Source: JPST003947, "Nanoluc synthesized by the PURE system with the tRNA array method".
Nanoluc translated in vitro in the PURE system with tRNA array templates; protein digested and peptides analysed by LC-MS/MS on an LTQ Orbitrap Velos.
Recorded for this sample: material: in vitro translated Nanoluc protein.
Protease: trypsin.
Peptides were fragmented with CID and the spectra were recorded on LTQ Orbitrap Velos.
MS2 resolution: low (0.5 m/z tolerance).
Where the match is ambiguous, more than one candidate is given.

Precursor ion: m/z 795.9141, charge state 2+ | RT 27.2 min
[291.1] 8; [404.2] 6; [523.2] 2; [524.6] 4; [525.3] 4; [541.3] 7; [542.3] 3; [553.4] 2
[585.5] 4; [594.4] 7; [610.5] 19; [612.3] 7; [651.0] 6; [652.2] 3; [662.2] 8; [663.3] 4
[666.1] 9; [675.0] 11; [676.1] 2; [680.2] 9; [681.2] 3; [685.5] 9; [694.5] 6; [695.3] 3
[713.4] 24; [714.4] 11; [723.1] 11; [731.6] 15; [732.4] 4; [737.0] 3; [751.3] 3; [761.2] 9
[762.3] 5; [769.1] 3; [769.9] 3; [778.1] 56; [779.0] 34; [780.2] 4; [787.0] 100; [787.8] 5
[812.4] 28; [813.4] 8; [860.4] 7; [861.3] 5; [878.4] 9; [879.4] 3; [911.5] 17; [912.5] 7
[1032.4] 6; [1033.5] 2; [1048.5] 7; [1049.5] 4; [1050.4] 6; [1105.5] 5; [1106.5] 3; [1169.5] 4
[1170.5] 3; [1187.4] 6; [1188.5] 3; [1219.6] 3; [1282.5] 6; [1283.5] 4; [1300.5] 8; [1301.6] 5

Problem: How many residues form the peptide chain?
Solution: Peptide length = 15 residues.

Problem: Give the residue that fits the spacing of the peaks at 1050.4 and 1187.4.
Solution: Subtraction gives 137.0, which matches the residue mass of histidine (H) (137.1).

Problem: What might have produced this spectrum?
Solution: ELENGHVVTAHISGK
Confidence: secure, 99%
Close rivals: n/a

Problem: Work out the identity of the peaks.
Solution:
291.1 → y3 +SGK
404.2 → y4 +I
541.3 → y5 +H
612.3 → y6 +A
713.4 → y7 +T
812.4 → y8 +V
911.5 → y9 +V
1048.5 → y10 +H
1105.5 → y11 +G
553.4 → y11^2
1219.6 → y12 +N
610.5 → y12^2
675.0 → y13^2 +E
731.6 → y14^2 +L
680.2 → b6
878.4 → b8 +VV
1050.4 → b10 +TA
1187.4 → b11 +H
1300.5 → b12 +I
523.2 → y5-18
666.1 → y13-18^2
662.2 → b6-18
761.2 → b7-18
860.4 → b8-18
1032.4 → b10-18
1169.5 → b11-18
1282.5 → b12-18
751.3 → a7
723.1 → b14^2 or y14-17^2
787.0 → precursor-18^2
542.3 → y5 isotope
681.2 → b6 isotope
714.4 → y7 isotope
813.4 → y8 isotope
879.4 → b8 isotope
912.5 → y9 isotope
1049.5 → y10 isotope
1106.5 → y11 isotope
1188.5 → b11 isotope
1301.6 → b12 isotope

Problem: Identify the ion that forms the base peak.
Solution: m/z 787.0 corresponds to precursor-18^2, i.e. the whole peptide after loss of water.

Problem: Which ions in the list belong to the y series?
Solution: y3, y4, y5, y6, y7, y8, y9, y10, y11, y12, y13 and y14.

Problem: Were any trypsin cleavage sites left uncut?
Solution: No missed sites.